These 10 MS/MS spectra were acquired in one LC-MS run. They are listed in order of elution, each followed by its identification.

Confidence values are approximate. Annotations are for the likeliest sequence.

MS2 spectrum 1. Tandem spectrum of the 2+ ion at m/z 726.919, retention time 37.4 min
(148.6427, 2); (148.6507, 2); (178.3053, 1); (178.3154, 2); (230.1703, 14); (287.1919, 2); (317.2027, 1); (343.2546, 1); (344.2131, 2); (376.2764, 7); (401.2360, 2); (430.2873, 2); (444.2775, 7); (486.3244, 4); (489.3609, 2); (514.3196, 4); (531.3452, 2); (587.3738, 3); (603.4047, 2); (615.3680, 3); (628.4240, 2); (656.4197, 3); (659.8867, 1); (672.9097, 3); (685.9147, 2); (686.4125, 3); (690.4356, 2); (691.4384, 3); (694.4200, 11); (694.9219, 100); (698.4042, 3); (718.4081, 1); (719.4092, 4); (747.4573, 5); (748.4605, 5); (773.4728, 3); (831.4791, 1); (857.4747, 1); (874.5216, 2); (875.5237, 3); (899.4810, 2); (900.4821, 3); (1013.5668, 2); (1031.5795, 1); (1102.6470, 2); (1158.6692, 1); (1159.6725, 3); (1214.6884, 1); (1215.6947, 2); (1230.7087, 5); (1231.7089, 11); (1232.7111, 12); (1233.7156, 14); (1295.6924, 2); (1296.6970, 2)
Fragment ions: 376.2764 y1 +K[TMT6plex]; 489.3609 y2 +L; 603.4047 y3 +N; 690.4356 y4 +S; 287.1919 b1 +[TMT6plex]-G; 344.2131 b2 +G; 401.2360 b3 +G; 514.3196 b4 +L; 615.3680 b5 +T; 773.4728 y5-CH4SO; 874.5216 y6-CH4SO; 698.4042 b6-CH4SO; 899.4810 b8-CH4SO; 486.3244 a4; 587.3738 a5; 694.4200 precursor-CH4SO++; 230.1703 intact tag; 691.4384 y4 iso1; 694.9219 precursor-CH4SO++ iso1; 875.5237 y6-CH4SO iso1; 900.4821 b8-CH4SO iso1
Best candidate: [TMT6plex]-GGGLTM[Oxidation]SNLK[TMT6plex] isolated at M+1
Estimated probability: 90%
Alternatives: none
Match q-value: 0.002 | Order taken from the database: none

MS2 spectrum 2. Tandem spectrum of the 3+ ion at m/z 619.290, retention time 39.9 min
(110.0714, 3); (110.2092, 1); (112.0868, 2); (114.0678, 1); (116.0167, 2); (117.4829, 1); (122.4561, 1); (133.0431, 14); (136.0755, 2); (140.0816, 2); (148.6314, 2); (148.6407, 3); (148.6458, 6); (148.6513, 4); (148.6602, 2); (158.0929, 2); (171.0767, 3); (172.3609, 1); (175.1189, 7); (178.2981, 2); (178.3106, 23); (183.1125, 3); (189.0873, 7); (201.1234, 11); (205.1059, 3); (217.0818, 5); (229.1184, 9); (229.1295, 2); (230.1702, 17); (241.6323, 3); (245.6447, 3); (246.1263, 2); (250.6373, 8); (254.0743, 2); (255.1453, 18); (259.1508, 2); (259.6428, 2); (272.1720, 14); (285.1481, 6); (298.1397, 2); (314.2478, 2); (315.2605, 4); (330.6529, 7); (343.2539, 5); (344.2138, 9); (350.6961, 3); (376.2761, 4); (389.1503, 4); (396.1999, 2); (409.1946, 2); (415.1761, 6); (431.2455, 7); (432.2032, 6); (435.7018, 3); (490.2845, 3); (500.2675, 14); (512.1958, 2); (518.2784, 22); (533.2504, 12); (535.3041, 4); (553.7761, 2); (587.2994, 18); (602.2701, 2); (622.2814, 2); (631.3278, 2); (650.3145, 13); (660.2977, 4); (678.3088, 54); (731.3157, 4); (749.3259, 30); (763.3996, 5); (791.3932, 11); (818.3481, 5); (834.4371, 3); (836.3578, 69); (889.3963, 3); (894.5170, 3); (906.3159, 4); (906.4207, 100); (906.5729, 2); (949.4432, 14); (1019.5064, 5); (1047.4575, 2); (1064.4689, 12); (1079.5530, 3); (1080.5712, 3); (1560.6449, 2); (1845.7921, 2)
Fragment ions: 175.1189 y1 +R; 272.1720 y2 +P; 432.2032 y3 +C[Carbamidomethyl]; 533.2504 y4 +T; 749.3259 y6 +ES; 836.3578 y7 +S; 949.4432 y8 +I; 1064.4689 y9 +D; 344.2138 b1 +[TMT6plex]-N; 431.2455 b2 +S; 518.2784 b3 +S; 678.3088 b4 +C[Carbamidomethyl]; 791.3932 b5 +L; 906.4207 b6 +D; 1019.5064 b7 +I; 158.0929 y1-NH3; 255.1453 y2-NH3; 415.1761 y3-NH3; 602.2701 y5-H2O; 731.3157 y6-H2O; 818.3481 y7-H2O; 500.2675 b3-H2O; 660.2977 b4-H2O; 889.3963 b6-NH3; 490.2845 a3; 650.3145 a4; 763.3996 a5; 171.0767 internal ST-H2O; 183.1125 internal IS-H2O; 189.0873 internal ST; 201.1234 internal IS; 217.0818 internal SE; 229.1184 internal LD; 389.1503 internal C[Carbamidomethyl]LD; 112.0868 imm. R-NH3; 133.0431 imm. C(cam); 230.1702 intact tag
Best candidate: [TMT6plex]-NSSC[Carbamidomethyl]LDISESTC[Carbamidomethyl]PR isolated at M+1
Estimated probability: 99%
Alternatives: none
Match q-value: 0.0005 | Order taken from the database: E9-S10

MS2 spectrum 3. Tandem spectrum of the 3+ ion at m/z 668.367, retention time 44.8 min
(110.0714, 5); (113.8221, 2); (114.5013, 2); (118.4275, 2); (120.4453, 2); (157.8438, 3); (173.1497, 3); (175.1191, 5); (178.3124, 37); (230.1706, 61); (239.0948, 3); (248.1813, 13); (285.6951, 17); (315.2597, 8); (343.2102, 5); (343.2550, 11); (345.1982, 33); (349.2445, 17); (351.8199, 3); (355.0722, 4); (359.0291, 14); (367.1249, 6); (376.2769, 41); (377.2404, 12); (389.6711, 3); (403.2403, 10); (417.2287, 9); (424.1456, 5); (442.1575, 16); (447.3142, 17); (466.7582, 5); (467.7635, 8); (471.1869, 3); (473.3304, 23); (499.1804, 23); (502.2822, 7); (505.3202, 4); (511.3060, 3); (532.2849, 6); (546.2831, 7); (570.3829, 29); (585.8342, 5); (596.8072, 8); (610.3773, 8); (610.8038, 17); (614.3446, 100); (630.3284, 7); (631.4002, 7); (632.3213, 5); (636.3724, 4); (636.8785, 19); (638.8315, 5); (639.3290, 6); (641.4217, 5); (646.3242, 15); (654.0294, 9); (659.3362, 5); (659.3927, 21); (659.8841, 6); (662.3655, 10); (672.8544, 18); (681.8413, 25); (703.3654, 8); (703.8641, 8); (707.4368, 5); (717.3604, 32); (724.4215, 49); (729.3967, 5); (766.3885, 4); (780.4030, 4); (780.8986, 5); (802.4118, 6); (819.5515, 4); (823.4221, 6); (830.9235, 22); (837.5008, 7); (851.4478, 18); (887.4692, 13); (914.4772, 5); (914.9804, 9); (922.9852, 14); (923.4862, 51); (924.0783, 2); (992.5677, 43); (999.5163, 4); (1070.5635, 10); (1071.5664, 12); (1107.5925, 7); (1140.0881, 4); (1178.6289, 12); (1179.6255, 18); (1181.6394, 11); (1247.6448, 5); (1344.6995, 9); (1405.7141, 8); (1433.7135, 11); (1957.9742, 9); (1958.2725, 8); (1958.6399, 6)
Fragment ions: 376.2769 y1 +K[TMT6plex]; 473.3304 y2 +P; 570.3829 y3 +P; 285.6951 y3++; 641.4217 y4 +A; 467.7635 y7++ +E[Cation:Na]AA; 532.2849 y8++ +E; 1247.6448 y10 +PS; 1344.6995 y11 +P; 672.8544 y11++; 780.4030 y13++ +SQ; 830.9235 y14++ +T; 343.2550 b1 +[TMT6plex]-L; 659.3927 b4 +TSQ; 1433.7135 b12; 315.2597 a1; 631.4002 a4; 1405.7141 a12; 662.3655 precursor-H2O+++; 230.1706 intact tag; 780.8986 y13++ iso1
Best candidate: [TMT6plex]-LTSQPPSEEAAAPPK[TMT6plex] with a sodium ion in place of a proton (+21.982 Da) (unlocalised)
Estimated probability: 90%
Alternatives: none

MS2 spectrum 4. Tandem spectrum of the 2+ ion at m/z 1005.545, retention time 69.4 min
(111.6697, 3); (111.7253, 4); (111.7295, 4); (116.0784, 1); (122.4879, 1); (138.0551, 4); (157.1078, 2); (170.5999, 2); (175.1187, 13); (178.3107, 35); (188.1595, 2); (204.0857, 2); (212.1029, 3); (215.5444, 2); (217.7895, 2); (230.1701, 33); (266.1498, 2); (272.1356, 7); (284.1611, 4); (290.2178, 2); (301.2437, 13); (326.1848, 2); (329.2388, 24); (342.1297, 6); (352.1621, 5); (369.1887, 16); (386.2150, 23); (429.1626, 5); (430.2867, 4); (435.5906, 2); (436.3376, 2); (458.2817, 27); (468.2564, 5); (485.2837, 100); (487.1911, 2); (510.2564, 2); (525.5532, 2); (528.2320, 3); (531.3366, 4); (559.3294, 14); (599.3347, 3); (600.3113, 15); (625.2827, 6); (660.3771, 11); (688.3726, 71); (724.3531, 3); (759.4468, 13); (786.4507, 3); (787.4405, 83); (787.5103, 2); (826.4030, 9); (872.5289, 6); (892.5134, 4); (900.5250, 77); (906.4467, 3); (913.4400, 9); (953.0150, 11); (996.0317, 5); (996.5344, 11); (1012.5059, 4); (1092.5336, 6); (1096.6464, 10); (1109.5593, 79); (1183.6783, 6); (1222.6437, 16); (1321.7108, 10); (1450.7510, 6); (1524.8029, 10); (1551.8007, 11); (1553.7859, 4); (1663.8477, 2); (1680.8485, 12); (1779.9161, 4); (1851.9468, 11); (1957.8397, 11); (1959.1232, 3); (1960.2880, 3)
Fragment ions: 175.1187 y1 +R; 386.2150 y3 +PN; 485.2837 y4 +V; 600.3113 y5 +D; 826.4030 y7 +PE; 913.4400 y8 +S; 1012.5059 y9 +V; 1109.5593 y10 +P; 1222.6437 y11 +I; 1321.7108 y12 +V; 1450.7510 y13 +E; 1551.8007 y14 +T; 1680.8485 y15 +E; 329.2388 b1 +[TMT6plex]-V; 458.2817 b2 +E; 559.3294 b3 +T; 688.3726 b4 +E; 787.4405 b5 +V; 900.5250 b6 +I; 1096.6464 b8 +PV; 1183.6783 b9 +S; 1524.8029 b12 +PED; 157.1078 y1-H2O; 272.1356 y2-NH3; 369.1887 y3-NH3; 468.2564 y4-NH3; 1092.5336 y10-NH3; 301.2437 a1; 430.2867 a2; 531.3366 a3; 660.3771 a4; 759.4468 a5; 872.5289 a6; 996.0317 precursor-H2O++; 996.5344 precursor-NH3++; 212.1029 internal PN; 266.1498 internal PVS-H2O; 284.1611 internal PVS; 342.1297 internal PED; 429.1626 internal SPED; 510.2564 internal PVSPE; 625.2827 internal PVSPED; 230.1701 intact tag
Best candidate: [TMT6plex]-VETEVIPVSPEDVPNR isolated at M+1
Estimated probability: 99%
Alternatives: none
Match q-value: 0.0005 | Order taken from the database: P10-E11, P14-N15

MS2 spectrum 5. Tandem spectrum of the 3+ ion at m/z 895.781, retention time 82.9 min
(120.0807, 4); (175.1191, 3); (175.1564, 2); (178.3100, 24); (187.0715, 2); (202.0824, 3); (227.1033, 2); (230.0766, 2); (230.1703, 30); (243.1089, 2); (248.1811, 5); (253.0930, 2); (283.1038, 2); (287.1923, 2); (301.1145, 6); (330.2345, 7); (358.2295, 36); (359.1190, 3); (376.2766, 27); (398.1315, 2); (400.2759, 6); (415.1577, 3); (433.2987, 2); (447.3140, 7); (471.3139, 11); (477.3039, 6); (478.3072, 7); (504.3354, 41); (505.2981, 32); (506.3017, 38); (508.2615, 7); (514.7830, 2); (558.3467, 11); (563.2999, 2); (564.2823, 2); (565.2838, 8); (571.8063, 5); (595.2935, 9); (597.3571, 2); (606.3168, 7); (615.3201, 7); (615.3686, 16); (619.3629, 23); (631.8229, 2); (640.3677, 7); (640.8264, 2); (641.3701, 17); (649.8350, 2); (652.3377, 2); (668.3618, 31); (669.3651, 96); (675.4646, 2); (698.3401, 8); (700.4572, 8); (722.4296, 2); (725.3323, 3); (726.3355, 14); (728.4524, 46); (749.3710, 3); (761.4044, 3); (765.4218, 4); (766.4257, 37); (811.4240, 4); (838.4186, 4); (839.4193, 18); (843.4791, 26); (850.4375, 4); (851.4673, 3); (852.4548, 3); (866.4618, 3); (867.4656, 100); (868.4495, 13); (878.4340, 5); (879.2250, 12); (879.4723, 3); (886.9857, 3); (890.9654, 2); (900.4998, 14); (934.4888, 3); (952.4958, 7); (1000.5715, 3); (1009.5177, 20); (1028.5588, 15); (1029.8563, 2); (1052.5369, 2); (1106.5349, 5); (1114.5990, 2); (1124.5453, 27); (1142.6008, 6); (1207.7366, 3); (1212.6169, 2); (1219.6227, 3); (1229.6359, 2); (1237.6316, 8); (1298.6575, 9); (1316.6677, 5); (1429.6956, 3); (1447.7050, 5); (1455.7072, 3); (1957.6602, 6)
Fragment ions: 376.2766 y1 +K[TMT6plex]; 447.3140 y2 +A; 504.3354 y3 +G; 619.3629 y4 +D; 766.4257 y5 +F; 952.4958 y7 +GE; 1009.5177 y8 +G; 1124.5453 y9 +D; 1237.6316 y10 +I; 1455.7072 y12 +SM; 287.1923 b1 +[TMT6plex]-G; 400.2759 b2 +L; 471.3139 b3 +A; 558.3467 b4 +S; 615.3686 b5 +G; 728.4524 b6 +L; 843.4791 b7 +N[Deamidated]; 900.4998 b8 +G; 1028.5588 b9 +Q; 1142.6008 b10 +N; 1229.6359 b11 +S; 1316.6677 b12 +S; 1447.7050 b13 +M; 934.4888 y7-H2O; 1106.5349 y9-H2O; 1219.6227 y10-H2O; 597.3571 b5-H2O; 1212.6169 b11-NH3; 1298.6575 b12-H2O; 1429.6956 b13-H2O; 700.4572 a6; 1000.5715 a9; 230.0766 internal DGG; 301.1145 internal N[Deamidated]GQ; 359.1190 internal DGGE; 415.1577 internal N[Deamidated]GQN; 120.0807 imm. F; 230.1703 intact tag
Best candidate: [TMT6plex]-GLASGLN[Deamidated]GQNSSMIDGGEFDGAK[TMT6plex] isolated at M+1
Estimated probability: 90%
Alternatives: none
Order taken from the database: G17-E18

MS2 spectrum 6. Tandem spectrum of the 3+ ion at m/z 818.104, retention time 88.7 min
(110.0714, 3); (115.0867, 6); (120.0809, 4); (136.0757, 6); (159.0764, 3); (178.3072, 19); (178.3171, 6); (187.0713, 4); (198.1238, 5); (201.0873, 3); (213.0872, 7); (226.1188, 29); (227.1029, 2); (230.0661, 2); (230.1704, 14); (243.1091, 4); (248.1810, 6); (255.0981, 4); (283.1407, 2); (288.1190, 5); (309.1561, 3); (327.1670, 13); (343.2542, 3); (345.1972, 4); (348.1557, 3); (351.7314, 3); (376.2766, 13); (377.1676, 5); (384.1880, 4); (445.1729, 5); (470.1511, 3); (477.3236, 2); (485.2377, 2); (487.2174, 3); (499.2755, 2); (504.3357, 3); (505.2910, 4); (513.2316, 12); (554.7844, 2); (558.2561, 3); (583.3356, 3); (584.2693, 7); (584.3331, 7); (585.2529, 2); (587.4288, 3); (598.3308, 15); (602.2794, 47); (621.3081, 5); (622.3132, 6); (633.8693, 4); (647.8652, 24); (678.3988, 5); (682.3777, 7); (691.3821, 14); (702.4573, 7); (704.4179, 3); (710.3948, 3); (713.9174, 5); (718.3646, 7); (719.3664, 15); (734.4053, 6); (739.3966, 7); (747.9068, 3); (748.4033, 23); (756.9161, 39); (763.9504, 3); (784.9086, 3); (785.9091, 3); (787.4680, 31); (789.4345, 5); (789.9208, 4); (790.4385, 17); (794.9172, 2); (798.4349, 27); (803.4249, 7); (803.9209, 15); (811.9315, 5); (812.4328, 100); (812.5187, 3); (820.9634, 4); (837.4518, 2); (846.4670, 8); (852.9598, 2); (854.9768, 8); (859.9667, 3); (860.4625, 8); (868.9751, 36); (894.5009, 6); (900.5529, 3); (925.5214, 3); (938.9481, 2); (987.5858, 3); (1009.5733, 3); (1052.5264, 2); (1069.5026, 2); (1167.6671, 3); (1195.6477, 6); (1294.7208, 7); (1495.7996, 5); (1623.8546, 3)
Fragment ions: 377.1676 y4; 602.2794 y6 +PQ; 587.4288 b1 +[TMT6plex]-K[TMT6plex]; 702.4573 b2 +D; 351.7314 b2++; 1009.5733 b5 +YGS; 505.2910 b5++; 1195.6477 b6 +W; 598.3308 b6++; 1294.7208 b7 +V; 647.8652 b7++; 691.3821 b8++ +S; 1495.7996 b9 +N; 748.4033 b9++; 1623.8546 b10 +Q; 812.4328 b10++; 868.9751 b11++ +L; 925.5214 b12++ +I; 201.0873 y2-H2O; 487.2174 y5-H2O; 584.2693 y6-H2O; 585.2529 y6-NH3; 682.3777 b8-H2O++; 739.3966 b9-H2O++; 803.4249 b10-H2O++; 803.9209 b10-NH3++; 859.9667 b11-H2O++; 860.4625 b11-NH3++; 1167.6671 a6; 159.0764 internal TG; 187.0713 internal GE; 198.1238 internal PQ-CO; 226.1188 internal PQ; 243.1091 internal NQ; 288.1190 internal TGE; 309.1561 internal PQT-H2O; 327.1670 internal PQT; 384.1880 internal PQTG; 513.2316 internal PQTGE; 136.0757 imm. Y; 230.1704 intact tag
Best candidate: [TMT6plex]-K[TMT6plex]DYGSWVSNQLIPQTGEA isolated at M+1
Estimated probability: 99%
Alternatives: none
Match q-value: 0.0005 | Species: Arabidopsis thaliana | Order taken from the database: Y3-S5, P13-Q14, T15-A18

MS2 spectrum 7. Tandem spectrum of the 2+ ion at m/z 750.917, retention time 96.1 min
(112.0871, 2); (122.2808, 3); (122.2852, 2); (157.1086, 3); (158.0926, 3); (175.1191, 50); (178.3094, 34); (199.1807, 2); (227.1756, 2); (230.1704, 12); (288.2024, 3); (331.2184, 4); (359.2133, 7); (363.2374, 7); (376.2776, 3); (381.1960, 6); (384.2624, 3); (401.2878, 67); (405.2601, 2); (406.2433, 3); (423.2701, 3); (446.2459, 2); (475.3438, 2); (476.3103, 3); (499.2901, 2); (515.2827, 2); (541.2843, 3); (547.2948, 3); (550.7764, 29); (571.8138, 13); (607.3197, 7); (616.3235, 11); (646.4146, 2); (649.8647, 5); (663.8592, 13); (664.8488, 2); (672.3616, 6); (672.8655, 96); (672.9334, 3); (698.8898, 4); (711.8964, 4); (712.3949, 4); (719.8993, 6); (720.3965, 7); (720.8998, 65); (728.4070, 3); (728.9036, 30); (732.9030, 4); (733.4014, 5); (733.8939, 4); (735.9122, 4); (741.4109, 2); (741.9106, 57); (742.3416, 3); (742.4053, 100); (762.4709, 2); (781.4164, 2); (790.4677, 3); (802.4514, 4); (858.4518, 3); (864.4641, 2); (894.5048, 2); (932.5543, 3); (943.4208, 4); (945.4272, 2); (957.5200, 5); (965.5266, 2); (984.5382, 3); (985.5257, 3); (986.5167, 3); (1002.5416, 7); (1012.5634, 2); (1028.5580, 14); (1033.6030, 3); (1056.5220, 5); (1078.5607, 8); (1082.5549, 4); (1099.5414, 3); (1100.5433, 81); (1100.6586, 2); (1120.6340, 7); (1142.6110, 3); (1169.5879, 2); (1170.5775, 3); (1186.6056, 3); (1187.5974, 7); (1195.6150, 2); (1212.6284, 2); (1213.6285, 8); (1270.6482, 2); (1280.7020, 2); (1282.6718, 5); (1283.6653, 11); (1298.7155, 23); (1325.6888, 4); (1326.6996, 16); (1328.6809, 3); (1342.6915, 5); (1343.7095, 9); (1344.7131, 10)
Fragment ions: 175.1191 y1 +R; 288.2024 y2 +L; 401.2878 y3 +L; 1142.6110 y10; 571.8138 y10++; 359.2133 b1 +[TMT6plex]-E; 446.2459 b2 +S; 547.2948 b3 +T; 864.4641 b6 +LGF; 1100.5433 b8 +VD[Cation:Na]; 1213.6285 b9 +L; 157.1086 y1-H2O; 158.0926 y1-NH3; 384.2624 y3-NH3; 1195.6150 b9-H2O; 331.2184 a1; 741.9106 precursor-H2O++; 742.4053 precursor-NH3++; 199.1807 internal LL-CO; 227.1756 internal LL; 112.0871 imm. R-NH3; 230.1704 intact tag
Best candidate: [TMT6plex]-ESTLGFVDLLR with a sodium ion in place of a proton (+21.982 Da); the site is not settled
Estimated probability: 90%
Alternatives: none
Species: Arabidopsis thaliana

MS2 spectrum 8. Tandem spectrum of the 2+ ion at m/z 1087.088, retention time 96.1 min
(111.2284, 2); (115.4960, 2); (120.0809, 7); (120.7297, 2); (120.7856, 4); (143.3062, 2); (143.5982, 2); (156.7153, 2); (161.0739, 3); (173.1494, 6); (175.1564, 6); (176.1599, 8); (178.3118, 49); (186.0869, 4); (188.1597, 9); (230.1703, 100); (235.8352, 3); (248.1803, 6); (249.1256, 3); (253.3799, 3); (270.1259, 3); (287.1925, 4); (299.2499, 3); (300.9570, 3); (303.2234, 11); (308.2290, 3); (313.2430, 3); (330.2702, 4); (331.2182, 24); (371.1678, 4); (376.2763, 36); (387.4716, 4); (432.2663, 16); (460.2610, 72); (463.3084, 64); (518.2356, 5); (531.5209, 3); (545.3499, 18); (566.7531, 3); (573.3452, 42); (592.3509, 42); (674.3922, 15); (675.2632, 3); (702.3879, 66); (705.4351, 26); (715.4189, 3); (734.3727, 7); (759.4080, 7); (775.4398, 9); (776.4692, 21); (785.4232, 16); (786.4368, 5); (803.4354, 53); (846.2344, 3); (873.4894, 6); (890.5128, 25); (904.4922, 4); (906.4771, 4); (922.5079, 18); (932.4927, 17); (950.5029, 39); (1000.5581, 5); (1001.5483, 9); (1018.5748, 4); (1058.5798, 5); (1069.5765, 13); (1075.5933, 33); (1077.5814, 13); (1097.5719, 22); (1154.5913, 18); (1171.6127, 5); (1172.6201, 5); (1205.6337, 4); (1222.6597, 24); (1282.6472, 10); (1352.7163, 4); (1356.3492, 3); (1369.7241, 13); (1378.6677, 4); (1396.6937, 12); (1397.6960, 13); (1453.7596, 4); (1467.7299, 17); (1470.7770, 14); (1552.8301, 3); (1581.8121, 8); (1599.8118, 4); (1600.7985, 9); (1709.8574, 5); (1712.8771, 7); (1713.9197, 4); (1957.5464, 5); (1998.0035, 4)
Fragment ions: 376.2763 y1 +K[TMT6plex]; 463.3084 y2 +S; 592.3509 y3 +E; 705.4351 y4 +L; 776.4692 y5 +A; 890.5128 y6 +N; 1018.5748 y7 +Q; 1075.5933 y8 +G; 1222.6597 y9 +F; 1369.7241 y10 +F; 1470.7770 y11 +T; 1599.8118 y12 +E; 331.2182 b1 +[TMT6plex]-T; 460.2610 b2 +E; 573.3452 b3 +L; 702.3879 b4 +E; 803.4354 b5 +T; 950.5029 b6 +F; 1097.5719 b7 +F; 1154.5913 b8 +G; 1282.6472 b9 +Q; 1396.6937 b10 +N; 1467.7299 b11 +A; 1709.8574 b13 +LE; 873.4894 y6-NH3; 1000.5581 y7-H2O; 1001.5483 y7-NH3; 1205.6337 y9-NH3; 1352.7163 y10-NH3; 1453.7596 y11-NH3; 1581.8121 y12-H2O; 785.4232 b5-H2O; 932.4927 b6-H2O; 303.2234 a1; 432.2663 a2; 545.3499 a3; 674.3922 a4; 775.4398 a5; 922.5079 a6; 1069.5765 a7; 1077.5814 precursor-H2O++; 186.0869 internal GQ; 249.1256 internal TF; 371.1678 internal GQNA; 120.0809 imm. F; 230.1703 intact tag; 1397.6960 b10 iso1
Best candidate: [TMT6plex]-TELETFFGQNALESK[TMT6plex] isolated at M+1
Estimated probability: 99%
Alternatives: none
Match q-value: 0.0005 | Order taken from the database: none

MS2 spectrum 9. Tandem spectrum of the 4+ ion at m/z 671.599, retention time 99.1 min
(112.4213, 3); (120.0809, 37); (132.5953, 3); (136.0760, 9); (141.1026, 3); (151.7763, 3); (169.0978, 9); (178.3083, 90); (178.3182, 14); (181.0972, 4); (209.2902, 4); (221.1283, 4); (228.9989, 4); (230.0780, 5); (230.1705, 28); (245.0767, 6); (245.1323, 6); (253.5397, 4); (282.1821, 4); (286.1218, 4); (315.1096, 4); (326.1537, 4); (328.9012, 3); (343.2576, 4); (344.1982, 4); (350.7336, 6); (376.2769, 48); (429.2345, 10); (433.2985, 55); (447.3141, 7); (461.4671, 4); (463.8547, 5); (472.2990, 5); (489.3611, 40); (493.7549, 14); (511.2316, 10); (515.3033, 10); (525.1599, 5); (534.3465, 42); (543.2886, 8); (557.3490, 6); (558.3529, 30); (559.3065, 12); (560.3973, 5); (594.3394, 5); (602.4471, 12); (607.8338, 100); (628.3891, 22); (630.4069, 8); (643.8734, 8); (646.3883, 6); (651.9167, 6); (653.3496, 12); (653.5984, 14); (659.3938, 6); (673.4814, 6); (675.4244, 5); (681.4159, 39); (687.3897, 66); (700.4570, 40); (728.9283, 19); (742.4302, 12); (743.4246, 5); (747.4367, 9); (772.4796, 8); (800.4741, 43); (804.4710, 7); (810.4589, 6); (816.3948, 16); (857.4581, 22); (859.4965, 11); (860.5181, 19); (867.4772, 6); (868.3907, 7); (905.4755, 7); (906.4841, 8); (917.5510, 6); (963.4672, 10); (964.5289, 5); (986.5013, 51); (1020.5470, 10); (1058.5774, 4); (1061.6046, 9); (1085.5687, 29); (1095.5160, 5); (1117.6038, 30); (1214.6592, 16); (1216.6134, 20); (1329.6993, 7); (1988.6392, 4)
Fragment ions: 376.2769 y1 +K[TMT6plex]; 433.2985 y2 +G; 534.3465 y3 +T; 681.4159 y4 +F; 810.4589 y5 +E; 867.4772 y6 +G; 515.3033 b3 +[TMT6plex]-DLG; 628.3891 b4 +I; 742.4302 b5 +N; 857.4581 b6 +D; 986.5013 b7 +E; 1085.5687 b8 +V; 1216.6134 b9 +M; 1329.6993 b10 +L; 344.1982 internal VML; 429.2345 internal LLSD; 120.0809 imm. F; 230.1705 intact tag
Best candidate: [TMT6plex]-DLGINDEVMLLSDGNGEFTGK[TMT6plex] isolated at M+1
Estimated probability: 85%
Alternatives: [TMT6plex]-DLGINDEVMLLSDGN[Deamidated]GEFTGK[TMT6plex], 15%
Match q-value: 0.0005 | Species: Arabidopsis thaliana | Order taken from the database: D1-G3, L11-N15

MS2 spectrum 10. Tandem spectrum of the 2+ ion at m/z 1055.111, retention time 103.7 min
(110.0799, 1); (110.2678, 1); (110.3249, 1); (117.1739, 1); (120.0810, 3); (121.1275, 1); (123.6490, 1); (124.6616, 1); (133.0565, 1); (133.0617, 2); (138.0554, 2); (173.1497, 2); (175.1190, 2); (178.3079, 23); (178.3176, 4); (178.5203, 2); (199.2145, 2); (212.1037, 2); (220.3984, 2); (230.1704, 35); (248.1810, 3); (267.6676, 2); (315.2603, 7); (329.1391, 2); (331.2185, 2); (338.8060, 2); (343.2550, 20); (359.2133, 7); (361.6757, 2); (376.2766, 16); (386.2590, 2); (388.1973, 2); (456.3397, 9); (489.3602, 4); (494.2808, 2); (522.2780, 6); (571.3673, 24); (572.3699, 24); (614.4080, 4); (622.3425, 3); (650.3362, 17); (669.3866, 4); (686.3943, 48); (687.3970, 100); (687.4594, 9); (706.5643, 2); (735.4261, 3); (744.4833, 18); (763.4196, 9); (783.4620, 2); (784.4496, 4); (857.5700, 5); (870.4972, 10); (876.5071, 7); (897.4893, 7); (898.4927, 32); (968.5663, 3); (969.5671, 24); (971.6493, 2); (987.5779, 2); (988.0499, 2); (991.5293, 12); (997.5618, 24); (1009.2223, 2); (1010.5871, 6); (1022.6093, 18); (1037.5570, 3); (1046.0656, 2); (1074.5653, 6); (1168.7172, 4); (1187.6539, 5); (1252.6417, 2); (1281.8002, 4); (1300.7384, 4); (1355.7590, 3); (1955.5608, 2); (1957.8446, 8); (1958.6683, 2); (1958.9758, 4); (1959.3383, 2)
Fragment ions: 376.2766 y1 +K[TMT6plex]; 489.3602 y2 +L; 687.4594 y4 +PT; 744.4833 y5 +G; 857.5700 y6 +I; 359.2133 b1 +[TMT6plex]-E; 522.2780 b2 +Y; 650.3362 b3 +Q; 763.4196 b4 +I; 876.5071 b5 +I; 991.5293 b6 +D; 1168.7172 y9-CH4SO; 1281.8002 y10-CH4SO; 1074.5653 b7-CH4SO; 1187.6539 b8-CH4SO; 1300.7384 b9-CH4SO; 331.2185 a1; 494.2808 a2; 622.3425 a3; 735.4261 a4; 1022.6093 precursor-CH4SO++; 230.1704 intact tag
Best candidate: [TMT6plex]-EYQIIDM[Oxidation]LIGPTLK[TMT6plex] isolated at M+1
Estimated probability: 99%
Alternatives: none
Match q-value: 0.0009 | Order taken from the database: M7-L8, P11-T12

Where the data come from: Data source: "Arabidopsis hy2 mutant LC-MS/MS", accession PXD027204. The analysed material came from Arabidopsis thaliana. Sample details: strain: Col-4; material: seedlings; genotype: wild type; medium: half-strength Murashige and Skoog, 1% sucrose, agar; fraction: 5. The sample was digested using trypsin. Instrument used: Orbitrap Fusion Lumos. Fragmentation used: HCD.